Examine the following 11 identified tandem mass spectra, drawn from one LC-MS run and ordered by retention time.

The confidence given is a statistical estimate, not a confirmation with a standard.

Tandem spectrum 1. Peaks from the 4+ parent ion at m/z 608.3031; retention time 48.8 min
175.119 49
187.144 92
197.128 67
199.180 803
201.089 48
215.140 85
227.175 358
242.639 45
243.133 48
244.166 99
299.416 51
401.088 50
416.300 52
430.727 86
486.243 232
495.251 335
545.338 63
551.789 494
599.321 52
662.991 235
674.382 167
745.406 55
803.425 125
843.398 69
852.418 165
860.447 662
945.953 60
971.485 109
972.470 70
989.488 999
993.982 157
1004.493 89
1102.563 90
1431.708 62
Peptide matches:
  LTAGTPWGQSQEKEGDKNSATPK (0.90)
Marked peaks:
860.447	y8
662.991	y18(3+)
852.418	y16(2+)
993.982	y18(2+)
244.166	y2
187.144	a2
430.727	y8(2+)
215.140	b2
843.398	b16(2+)
197.128	b2-H2O
1431.708	y13
599.321	y6-H2O
Another precursor seems to contribute: LLEGEEERLK (2+), giving b2 227.175, y3 416.300, y4 545.338, y5 674.382, y6 803.425, y8 989.488

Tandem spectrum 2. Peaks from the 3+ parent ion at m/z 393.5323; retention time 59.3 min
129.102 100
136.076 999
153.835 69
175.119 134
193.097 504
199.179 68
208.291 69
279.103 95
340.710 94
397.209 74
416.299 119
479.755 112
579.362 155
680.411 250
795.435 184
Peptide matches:
  GYYDTYLKR (0.99)
Marked peaks:
136.076	imm(Y)
193.097	a2
680.411	y5
795.435	y6
579.362	y4
175.119	y1
416.299	y3
479.755	y7(2+)
340.710	y5(2+)

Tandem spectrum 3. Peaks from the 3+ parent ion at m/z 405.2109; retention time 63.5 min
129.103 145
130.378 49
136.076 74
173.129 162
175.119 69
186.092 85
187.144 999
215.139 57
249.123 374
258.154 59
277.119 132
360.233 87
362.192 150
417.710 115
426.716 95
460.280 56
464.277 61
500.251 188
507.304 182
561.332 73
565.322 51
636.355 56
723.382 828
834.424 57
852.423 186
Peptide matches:
  TIFESEFKGR (0.99)
Marked peaks:
187.144	a2
723.382	y6
249.123	internal-FE-CO
500.251	y8(2+)
852.423	y7
507.304	y4
362.192	y6(2+)
277.119	internal-FE
417.710	y7-H2O(2+)
426.716	y7(2+)
360.233	y3
175.119	y1
215.139	b2
636.355	y5

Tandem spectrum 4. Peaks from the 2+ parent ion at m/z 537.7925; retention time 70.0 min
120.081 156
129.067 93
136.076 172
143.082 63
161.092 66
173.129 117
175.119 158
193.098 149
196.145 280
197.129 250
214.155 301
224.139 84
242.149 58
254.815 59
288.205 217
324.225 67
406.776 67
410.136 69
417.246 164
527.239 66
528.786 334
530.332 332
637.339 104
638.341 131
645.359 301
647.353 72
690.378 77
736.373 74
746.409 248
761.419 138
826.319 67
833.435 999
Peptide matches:
  QLSTDLELR (0.99)
Marked peaks:
833.435	y7
528.786	precursor-H2O(2+)
530.332	y4
214.155	a2
645.359	y5
746.409	y6
288.205	y2
417.246	y3
175.119	y1
224.139	b2-H2O
527.239	b5-H2O
242.149	b2

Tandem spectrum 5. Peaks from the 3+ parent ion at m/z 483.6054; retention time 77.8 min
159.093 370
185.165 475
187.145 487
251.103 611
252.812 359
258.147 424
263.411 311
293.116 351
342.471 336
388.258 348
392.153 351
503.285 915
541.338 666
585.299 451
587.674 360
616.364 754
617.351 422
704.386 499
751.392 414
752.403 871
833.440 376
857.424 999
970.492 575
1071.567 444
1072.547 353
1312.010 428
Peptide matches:
  KALVEYEIDLQK (0.90)
Marked peaks:
503.285	y4
616.364	y5
541.338	b5
704.386	b6
258.147	y2-NH3
833.440	b7
388.258	y3

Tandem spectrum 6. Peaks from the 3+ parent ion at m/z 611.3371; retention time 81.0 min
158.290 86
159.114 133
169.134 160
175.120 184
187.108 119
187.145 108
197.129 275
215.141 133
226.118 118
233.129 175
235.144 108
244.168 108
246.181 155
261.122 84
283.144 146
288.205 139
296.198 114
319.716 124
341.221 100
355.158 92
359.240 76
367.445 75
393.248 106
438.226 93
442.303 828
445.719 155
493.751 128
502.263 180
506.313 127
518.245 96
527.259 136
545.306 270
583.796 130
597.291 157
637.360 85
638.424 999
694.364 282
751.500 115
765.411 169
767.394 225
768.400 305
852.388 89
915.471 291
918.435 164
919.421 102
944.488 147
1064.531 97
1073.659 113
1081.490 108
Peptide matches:
  YPQENKGTYIPVPVVK (0.90)
Marked peaks:
638.424	y6
442.303	y4
233.129	a2
918.435	b8
246.181	y2
319.716	y6(2+)
751.500	y7
296.198	internal-VPV
1081.490	b9
393.248	internal-PVPV
261.122	b2

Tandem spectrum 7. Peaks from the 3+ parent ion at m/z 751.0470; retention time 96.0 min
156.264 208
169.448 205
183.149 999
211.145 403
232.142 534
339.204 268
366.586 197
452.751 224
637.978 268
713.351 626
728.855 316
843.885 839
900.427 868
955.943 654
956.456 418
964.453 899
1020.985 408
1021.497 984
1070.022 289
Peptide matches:
  LPLQLDDAIRPEVEGEEDGR (0.90)
Marked peaks:
183.149	a2
964.453	y17(2+)
900.427	y16(2+)
843.885	y15(2+)
955.943	y17-NH3(2+)
713.351	y19(3+)
232.142	y2
1020.985	y18(2+)
211.145	b2
728.855	y13(2+)
339.204	internal-PLQ

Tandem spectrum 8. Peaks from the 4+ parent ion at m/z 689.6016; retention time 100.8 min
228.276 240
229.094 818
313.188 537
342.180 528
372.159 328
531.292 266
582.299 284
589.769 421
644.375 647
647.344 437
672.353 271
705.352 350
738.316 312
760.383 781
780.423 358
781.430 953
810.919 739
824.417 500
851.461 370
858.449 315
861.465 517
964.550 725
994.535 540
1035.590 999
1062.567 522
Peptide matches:
  AIQIM(ox)YQNLQQDGLENVHLEQVR (0.90)
Marked peaks:
781.430	y6
760.383	y13-NH3(2+)
644.375	y5
994.535	y8
313.188	b3
824.417	y14-NH3(2+)
647.344	y11(2+)
531.292	y4
Another precursor seems to contribute: NNIALALEVTYR (2+), giving b2 229.094, b3 342.180, y6 780.423, y7 851.461, y8 964.550, y9 1035.590

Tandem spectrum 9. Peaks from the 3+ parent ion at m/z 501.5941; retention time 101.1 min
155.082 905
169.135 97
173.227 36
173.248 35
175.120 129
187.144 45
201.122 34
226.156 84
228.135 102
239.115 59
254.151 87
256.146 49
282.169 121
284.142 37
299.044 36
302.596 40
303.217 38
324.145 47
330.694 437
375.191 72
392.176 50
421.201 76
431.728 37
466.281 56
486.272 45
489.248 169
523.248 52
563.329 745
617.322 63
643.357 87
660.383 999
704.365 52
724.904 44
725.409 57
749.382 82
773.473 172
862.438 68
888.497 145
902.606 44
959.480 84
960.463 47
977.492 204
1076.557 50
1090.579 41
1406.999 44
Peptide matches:
  NLANLEVSEGDTIK (0.90)
Marked peaks:
977.492	y9
489.248	y9(2+)
228.135	b2
959.480	y9-H2O
749.382	y7
375.191	y7(2+)
960.463	y9-NH3
1090.579	y10

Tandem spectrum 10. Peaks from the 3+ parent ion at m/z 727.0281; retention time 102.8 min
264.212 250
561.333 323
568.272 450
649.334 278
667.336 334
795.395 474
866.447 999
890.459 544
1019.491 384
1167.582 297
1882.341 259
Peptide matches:
  THLSEVQAFFENQSEATLK (0.90)
Marked peaks:
866.447	b8
890.459	y8
795.395	b7
568.272	b5
1019.491	y9
667.336	b6
561.333	y5
649.334	b6-H2O

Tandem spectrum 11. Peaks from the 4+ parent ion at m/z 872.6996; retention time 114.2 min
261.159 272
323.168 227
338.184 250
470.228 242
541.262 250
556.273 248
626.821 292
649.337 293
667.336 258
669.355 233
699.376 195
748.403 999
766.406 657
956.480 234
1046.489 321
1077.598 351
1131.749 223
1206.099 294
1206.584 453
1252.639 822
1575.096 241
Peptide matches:
  SHILESVPTLPGSVEAGVSFDLPAQADTLHSANK (0.90)
Marked peaks:
748.403	b7-H2O
1252.639	y12
766.406	b7
1077.598	b10
1206.099	y24(2+)
649.337	b6-H2O
626.821	y12(2+)
261.159	y2
667.336	b6
541.262	internal-PGSVEA
338.184	b3
556.273	y5
470.228	y9-NH3(2+)
956.480	y9
669.355	y6

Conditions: Derived from Mus musculus. Protein digestion was performed with trypsin. Acquisition details: instrument Orbitrap Exploris 480, fragmentation HCD.